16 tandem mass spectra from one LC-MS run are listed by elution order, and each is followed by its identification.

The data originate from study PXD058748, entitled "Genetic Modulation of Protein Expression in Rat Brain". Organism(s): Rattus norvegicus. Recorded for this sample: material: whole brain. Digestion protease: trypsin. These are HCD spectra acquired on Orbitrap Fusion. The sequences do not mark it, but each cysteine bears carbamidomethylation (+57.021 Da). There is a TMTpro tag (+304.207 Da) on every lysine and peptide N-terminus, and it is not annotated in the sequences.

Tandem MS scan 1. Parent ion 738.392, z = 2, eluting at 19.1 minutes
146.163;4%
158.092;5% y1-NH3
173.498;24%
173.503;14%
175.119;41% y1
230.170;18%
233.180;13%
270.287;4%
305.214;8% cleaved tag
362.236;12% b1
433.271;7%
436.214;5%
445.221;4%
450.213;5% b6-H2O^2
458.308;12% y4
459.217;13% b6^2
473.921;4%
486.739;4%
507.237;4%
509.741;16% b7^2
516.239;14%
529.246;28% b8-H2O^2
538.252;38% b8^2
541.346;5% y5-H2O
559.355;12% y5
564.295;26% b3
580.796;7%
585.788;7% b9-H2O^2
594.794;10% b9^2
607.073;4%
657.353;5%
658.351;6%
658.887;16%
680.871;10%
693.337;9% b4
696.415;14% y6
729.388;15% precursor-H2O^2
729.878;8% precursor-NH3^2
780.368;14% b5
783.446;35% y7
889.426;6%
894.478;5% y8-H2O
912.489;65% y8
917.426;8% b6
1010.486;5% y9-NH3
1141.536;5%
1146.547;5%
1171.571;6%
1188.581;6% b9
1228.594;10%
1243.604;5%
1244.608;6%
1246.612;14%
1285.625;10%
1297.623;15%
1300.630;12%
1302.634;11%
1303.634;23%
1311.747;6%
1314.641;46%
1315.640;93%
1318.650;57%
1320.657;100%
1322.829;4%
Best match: GSDESHTGILR
P(correct): 99%
Theoretical neutral mass: 1474.7701 Da
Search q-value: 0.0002
From protein: Methionine-R-sulfoxide reductase B2, mitochondrial (Msrb2, Q4FZX5)
Protein's organism: Rattus norvegicus
Measured neutral mass: 1474.769 Da
Residues whose order the peaks leave open: S2-D3

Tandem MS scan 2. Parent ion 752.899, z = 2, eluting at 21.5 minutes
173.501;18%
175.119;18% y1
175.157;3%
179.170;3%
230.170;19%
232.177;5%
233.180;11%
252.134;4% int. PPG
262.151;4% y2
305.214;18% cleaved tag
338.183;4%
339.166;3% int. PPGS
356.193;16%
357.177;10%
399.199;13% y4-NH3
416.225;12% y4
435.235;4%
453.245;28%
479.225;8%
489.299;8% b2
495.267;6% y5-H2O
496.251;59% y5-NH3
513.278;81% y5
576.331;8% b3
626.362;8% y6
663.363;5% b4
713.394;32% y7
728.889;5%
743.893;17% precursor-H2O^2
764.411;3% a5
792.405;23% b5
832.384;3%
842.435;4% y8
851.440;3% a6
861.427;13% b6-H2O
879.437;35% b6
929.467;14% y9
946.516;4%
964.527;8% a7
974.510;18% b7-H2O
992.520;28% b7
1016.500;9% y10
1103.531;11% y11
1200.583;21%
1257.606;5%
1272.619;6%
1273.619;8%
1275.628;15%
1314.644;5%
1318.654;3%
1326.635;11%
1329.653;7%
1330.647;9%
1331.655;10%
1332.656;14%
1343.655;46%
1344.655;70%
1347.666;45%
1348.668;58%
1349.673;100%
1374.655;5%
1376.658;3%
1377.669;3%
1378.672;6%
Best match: PSSSESLPPGSR
P(correct): 90%
Theoretical neutral mass: 1503.7854 Da
Measured neutral mass: 1503.783 Da
Residues whose order the peaks leave open: P9-G10

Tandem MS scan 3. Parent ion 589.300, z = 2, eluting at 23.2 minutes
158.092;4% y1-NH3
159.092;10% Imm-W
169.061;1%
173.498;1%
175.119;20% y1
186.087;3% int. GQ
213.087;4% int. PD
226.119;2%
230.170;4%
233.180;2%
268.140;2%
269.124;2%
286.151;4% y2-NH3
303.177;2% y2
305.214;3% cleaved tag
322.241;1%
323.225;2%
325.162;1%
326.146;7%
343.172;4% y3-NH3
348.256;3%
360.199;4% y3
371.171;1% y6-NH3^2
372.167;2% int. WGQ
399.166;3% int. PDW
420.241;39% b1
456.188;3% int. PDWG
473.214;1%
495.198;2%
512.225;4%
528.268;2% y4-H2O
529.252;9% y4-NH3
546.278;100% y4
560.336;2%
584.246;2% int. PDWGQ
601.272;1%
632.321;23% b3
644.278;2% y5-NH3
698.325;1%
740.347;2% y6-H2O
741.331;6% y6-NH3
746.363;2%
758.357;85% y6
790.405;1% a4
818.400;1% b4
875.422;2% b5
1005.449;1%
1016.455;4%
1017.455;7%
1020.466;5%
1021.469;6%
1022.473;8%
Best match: DPDWGQR
P(correct): 99%
Theoretical neutral mass: 1176.5848 Da
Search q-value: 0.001
From protein: C2CD2-like (C2cd2l, F7EUW3)
Protein's organism: Rattus norvegicus
Measured neutral mass: 1176.585 Da
Residues whose order the peaks leave open: P2-D3

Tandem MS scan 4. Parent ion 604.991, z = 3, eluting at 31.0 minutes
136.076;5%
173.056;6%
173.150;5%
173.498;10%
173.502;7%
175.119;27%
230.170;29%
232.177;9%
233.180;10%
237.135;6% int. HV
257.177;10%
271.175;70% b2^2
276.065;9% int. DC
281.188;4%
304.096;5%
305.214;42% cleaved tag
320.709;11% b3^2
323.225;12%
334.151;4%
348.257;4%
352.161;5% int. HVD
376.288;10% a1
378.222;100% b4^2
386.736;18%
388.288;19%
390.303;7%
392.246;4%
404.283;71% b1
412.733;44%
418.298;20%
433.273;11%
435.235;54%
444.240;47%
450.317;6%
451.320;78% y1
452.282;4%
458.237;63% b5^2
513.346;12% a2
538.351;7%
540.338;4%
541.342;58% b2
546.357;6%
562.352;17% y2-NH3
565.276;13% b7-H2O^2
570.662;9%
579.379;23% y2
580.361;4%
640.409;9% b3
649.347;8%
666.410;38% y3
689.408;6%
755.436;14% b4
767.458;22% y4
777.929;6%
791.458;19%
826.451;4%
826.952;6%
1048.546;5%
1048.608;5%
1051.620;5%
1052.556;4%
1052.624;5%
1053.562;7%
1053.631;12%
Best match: VHVDCMTSQK
P(correct): 99%
Theoretical neutral mass: 1811.9519 Da
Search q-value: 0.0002
From protein: Multifunctional protein CAD (Cad, A0A8I5ZMM2)
Protein's organism: Rattus norvegicus
Measured neutral mass: 1811.951 Da
Residues whose order the peaks leave open: none

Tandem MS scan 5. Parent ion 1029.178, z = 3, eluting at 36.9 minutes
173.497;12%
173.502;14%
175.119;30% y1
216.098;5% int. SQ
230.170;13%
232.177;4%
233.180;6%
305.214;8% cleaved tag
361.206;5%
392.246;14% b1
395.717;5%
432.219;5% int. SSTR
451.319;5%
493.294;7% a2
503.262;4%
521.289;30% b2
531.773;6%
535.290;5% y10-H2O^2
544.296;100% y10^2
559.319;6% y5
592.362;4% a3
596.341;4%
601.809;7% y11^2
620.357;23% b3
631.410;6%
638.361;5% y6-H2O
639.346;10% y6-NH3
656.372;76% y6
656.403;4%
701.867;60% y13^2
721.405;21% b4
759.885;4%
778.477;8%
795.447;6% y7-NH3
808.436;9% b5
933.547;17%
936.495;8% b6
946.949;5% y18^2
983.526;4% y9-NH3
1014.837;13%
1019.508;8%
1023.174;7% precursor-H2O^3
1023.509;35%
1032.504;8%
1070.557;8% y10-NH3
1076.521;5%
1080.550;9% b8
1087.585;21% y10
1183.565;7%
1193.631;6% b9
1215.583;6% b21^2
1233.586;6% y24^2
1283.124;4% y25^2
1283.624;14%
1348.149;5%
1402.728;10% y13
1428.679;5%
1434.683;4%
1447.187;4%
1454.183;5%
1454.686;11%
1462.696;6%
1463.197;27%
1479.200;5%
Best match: SEVTSQSGLSNSSDSLDSSTRPPSVTR
P(correct): 99%
Theoretical neutral mass: 3084.5132 Da
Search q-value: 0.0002
From protein: Disks large-associated protein 4 (Dlgap4, P97839)
Protein's organism: Rattus norvegicus
Measured neutral mass: 3084.512 Da
Residues whose order the peaks leave open: S7-G8, S10-D14, S15-L16, S18-R21, P23-T26

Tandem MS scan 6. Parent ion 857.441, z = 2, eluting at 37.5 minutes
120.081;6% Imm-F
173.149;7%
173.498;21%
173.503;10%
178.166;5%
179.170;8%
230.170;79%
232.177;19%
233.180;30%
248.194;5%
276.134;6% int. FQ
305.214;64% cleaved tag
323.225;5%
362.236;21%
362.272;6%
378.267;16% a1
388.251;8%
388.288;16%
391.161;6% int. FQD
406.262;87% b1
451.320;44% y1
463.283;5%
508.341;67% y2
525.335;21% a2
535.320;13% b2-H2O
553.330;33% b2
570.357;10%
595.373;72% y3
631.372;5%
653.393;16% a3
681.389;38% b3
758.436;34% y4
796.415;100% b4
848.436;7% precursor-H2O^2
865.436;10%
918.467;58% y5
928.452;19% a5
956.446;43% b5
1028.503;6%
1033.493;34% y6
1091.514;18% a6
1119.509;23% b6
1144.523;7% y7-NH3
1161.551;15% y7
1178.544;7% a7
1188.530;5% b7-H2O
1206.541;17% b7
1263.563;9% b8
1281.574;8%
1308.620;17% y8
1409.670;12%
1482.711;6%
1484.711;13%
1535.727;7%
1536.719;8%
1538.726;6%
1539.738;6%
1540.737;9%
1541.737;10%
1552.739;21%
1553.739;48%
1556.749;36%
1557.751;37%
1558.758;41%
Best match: TFQDCYSGK
P(correct): 99%
Theoretical neutral mass: 1712.8689 Da
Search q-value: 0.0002
From protein: Enoyl-CoA hydratase, mitochondrial (Echs1, P14604)
Protein's organism: Rattus norvegicus
Measured neutral mass: 1712.867 Da
Residues whose order the peaks leave open: none

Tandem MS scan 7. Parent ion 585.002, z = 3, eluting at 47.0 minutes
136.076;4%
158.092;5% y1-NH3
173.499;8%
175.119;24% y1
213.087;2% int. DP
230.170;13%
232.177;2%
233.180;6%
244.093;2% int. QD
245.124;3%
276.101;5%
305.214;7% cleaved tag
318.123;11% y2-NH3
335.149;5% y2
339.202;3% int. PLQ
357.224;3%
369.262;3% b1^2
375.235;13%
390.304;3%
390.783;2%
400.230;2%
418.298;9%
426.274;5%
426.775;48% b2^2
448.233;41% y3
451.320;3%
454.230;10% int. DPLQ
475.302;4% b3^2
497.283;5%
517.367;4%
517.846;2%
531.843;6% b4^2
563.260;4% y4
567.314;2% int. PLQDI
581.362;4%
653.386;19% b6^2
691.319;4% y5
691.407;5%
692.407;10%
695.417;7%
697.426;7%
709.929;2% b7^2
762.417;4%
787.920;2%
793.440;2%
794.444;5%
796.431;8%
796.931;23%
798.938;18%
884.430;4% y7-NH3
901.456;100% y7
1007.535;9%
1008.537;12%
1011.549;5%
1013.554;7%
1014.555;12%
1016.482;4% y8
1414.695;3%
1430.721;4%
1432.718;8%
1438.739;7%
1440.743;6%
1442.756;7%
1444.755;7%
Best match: KDPLQDICR
P(correct): 99%
Theoretical neutral mass: 1751.9849 Da
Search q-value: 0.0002
From protein: RCG40012, isoform CRA_a (Pgm2l1, A6I6M0)
Protein's organism: Rattus norvegicus
Measured neutral mass: 1751.984 Da
Residues whose order the peaks leave open: none

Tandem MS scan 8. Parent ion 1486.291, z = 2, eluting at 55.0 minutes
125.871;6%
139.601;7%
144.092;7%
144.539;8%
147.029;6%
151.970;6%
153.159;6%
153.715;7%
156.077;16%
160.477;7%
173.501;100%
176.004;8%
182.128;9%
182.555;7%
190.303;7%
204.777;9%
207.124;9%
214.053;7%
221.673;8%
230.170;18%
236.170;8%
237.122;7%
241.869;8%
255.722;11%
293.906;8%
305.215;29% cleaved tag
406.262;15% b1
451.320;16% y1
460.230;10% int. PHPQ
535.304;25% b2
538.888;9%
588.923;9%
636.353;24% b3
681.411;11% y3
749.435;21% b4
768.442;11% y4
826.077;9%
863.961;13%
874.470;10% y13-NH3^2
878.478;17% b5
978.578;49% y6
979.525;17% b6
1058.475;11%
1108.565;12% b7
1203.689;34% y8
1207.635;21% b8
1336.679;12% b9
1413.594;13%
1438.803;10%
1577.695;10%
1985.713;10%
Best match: TETIETEVEPTPHPQPLSTEK
P(correct): 99%
Theoretical neutral mass: 2970.5683 Da
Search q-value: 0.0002
Measured neutral mass: 2970.567 Da
Residues whose order the peaks leave open: P10-H13, P14-Q15, P16-L17, T19-E20

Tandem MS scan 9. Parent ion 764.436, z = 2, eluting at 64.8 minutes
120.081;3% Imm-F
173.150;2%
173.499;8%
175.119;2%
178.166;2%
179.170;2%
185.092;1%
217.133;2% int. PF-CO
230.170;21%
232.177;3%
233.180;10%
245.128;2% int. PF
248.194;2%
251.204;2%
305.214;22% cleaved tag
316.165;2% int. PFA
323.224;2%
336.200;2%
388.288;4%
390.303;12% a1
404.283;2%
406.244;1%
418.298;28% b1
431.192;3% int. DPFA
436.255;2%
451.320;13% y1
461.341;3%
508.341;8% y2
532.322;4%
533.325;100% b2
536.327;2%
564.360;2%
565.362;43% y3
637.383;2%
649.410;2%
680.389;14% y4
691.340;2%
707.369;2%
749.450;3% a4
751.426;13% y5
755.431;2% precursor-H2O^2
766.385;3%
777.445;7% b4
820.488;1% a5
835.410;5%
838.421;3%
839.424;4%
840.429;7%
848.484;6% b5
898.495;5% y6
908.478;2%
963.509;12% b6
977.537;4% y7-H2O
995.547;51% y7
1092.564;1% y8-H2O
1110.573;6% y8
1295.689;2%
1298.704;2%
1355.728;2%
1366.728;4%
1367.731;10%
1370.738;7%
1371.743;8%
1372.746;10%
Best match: LDPFADGGK
P(correct): 99%
Theoretical neutral mass: 1526.8590 Da
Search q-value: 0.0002
Measured neutral mass: 1526.857 Da
Residues whose order the peaks leave open: none

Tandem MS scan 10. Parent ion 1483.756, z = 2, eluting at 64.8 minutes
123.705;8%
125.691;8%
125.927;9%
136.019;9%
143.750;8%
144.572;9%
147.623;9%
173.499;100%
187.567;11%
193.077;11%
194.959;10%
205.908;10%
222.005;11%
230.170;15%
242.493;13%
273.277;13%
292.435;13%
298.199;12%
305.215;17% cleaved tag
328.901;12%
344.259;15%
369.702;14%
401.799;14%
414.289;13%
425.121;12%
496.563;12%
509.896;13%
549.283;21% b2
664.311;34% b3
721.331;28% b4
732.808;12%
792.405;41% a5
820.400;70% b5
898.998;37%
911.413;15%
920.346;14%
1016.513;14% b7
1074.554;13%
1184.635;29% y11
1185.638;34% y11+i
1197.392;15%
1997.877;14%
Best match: EDDGVPVICQVEHPAVTGNLQTQR
P(correct): 90%
Theoretical neutral mass: 2965.4888 Da
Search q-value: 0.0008
From protein: Cell adhesion molecule 1 (Cadm1, Q6AYP5)
Protein's organism: Rattus norvegicus
Measured neutral mass: 2965.497 Da
Residues whose order the peaks leave open: E1-D2, P6-V7, I8-H13, P14-R24

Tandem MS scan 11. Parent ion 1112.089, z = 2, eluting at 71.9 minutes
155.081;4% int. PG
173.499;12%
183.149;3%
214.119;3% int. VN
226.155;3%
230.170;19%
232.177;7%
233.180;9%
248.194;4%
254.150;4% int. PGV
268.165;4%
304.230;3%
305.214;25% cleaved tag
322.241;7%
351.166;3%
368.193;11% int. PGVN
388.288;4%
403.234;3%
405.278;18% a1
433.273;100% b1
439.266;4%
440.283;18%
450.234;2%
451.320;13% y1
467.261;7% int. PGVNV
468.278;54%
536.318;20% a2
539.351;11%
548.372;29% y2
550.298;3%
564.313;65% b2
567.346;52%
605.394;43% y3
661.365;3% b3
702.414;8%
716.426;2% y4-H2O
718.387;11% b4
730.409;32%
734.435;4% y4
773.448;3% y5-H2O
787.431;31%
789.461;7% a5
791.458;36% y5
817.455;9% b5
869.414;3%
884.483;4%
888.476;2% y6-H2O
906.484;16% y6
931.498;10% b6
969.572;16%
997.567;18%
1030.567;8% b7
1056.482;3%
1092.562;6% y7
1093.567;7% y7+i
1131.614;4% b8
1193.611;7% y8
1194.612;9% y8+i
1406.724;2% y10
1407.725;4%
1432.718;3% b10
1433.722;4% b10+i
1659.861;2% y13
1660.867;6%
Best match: QMPGVNVTWDGEGPK
P(correct): 99%
Theoretical neutral mass: 2222.1651 Da
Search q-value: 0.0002
Measured neutral mass: 2222.163 Da
Residues whose order the peaks leave open: none

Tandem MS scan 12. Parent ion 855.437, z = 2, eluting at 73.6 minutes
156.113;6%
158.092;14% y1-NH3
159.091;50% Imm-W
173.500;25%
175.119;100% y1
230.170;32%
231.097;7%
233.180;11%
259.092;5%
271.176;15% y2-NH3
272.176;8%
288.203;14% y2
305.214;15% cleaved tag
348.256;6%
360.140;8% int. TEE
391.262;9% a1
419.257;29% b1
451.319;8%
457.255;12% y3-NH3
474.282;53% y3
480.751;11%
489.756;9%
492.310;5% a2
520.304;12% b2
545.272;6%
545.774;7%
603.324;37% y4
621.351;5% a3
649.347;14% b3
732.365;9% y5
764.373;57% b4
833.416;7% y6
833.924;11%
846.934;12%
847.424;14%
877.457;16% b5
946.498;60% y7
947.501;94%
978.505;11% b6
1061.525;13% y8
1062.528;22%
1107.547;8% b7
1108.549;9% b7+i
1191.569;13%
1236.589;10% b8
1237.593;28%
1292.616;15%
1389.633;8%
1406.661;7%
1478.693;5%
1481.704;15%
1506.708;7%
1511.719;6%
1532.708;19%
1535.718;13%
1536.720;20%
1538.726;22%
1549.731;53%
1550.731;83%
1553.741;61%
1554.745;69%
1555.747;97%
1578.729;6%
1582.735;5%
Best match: NTEDLTEEWLR
P(correct): 99%
Theoretical neutral mass: 1708.8593 Da
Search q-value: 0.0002
From protein: Glia maturation factor beta (Gmfb, Q63228)
Protein's organism: Rattus norvegicus
Measured neutral mass: 1708.859 Da
Residues whose order the peaks leave open: none

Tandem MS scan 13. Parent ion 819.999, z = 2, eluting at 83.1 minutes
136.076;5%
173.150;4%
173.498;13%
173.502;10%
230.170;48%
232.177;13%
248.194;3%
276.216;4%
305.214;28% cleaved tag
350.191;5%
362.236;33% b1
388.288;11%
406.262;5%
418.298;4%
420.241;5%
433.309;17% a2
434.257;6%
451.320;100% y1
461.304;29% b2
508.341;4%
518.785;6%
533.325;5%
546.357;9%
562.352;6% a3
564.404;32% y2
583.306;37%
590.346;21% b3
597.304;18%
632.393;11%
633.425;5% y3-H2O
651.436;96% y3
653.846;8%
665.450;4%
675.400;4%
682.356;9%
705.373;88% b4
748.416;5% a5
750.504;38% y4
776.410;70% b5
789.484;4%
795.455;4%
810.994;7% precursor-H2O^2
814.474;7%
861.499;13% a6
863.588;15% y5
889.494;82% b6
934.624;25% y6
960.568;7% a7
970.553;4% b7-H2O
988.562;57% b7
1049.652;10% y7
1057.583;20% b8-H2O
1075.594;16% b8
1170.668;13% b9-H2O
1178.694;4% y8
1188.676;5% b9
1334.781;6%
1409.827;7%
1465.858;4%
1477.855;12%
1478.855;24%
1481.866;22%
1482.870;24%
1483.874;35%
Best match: GVEDALVSLK
P(correct): 99%
Theoretical neutral mass: 1637.9849 Da
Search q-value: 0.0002
From protein: Glutamate receptor ionotropic, NMDA 2A (Grin2a, Q00959)
Protein's organism: Rattus norvegicus
Measured neutral mass: 1637.983 Da
Residues whose order the peaks leave open: none

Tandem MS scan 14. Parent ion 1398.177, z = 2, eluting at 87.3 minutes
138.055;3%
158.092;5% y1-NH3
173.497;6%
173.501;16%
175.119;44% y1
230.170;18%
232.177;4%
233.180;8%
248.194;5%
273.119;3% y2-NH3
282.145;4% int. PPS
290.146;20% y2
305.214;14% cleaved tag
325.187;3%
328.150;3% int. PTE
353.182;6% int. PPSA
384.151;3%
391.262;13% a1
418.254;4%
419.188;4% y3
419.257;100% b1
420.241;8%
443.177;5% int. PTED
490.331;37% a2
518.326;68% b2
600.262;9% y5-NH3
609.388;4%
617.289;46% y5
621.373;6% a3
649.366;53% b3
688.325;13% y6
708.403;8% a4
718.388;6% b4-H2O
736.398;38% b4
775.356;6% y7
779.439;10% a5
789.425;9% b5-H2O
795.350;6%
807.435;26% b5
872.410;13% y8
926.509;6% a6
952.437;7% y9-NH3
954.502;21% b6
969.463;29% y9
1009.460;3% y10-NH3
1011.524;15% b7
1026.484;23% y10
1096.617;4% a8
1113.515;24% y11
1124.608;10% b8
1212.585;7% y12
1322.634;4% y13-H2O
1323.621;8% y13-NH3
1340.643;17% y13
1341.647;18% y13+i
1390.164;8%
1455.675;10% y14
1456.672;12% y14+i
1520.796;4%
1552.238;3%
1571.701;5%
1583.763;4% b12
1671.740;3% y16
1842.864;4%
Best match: NVMSAFGLTDDQVSGPPSAPTEDR
P(correct): 99%
Theoretical neutral mass: 2794.3404 Da
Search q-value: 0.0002
From protein: RCG52996, isoform CRA_a (Tfg, Q6AYR1)
Protein's organism: Rattus norvegicus
Measured neutral mass: 2794.339 Da
Residues whose order the peaks leave open: T9-D10, P20-T21

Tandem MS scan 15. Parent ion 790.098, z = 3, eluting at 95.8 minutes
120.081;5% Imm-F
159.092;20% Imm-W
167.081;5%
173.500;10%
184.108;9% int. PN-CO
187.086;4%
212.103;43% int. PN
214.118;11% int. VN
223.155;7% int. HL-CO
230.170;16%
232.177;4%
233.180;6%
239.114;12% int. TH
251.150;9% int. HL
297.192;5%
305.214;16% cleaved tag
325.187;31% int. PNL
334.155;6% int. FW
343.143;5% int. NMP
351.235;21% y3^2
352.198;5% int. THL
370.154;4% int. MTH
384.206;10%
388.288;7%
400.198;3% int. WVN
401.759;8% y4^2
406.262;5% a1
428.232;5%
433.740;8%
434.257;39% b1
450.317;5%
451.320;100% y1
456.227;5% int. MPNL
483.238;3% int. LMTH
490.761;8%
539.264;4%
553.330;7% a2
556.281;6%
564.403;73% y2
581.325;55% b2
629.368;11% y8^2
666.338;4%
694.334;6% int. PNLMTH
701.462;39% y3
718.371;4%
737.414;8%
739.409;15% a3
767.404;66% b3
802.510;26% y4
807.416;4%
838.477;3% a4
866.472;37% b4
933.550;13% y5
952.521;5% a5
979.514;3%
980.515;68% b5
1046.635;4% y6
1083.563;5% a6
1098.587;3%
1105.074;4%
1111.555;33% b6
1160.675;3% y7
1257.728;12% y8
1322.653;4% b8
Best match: EFWVNMPNLMTHLK
P(correct): 99%
Theoretical neutral mass: 2367.2729 Da
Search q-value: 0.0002
Measured neutral mass: 2367.272 Da
Residues whose order the peaks leave open: none

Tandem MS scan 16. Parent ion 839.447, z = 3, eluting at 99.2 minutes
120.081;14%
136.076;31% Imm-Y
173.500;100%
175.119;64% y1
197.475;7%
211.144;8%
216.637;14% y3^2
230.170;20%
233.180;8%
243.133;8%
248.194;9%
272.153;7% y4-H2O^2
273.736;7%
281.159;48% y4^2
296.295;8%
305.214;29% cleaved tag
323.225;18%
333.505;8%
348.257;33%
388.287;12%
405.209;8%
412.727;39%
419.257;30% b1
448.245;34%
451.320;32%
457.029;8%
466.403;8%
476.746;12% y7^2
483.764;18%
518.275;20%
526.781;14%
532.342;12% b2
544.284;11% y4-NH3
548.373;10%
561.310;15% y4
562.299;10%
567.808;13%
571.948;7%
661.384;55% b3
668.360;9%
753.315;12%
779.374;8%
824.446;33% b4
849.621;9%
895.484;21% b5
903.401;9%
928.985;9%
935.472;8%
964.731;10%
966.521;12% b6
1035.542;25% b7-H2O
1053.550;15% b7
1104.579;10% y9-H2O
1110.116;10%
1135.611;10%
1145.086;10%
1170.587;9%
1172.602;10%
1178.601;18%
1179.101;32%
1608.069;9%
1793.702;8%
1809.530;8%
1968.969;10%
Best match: NIEYAASVLEAVYIDETRR
P(correct): 99%
Theoretical neutral mass: 2515.3243 Da
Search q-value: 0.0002
Measured neutral mass: 2515.319 Da
Residues whose order the peaks leave open: V8-V12, Y13-D15, T17-R18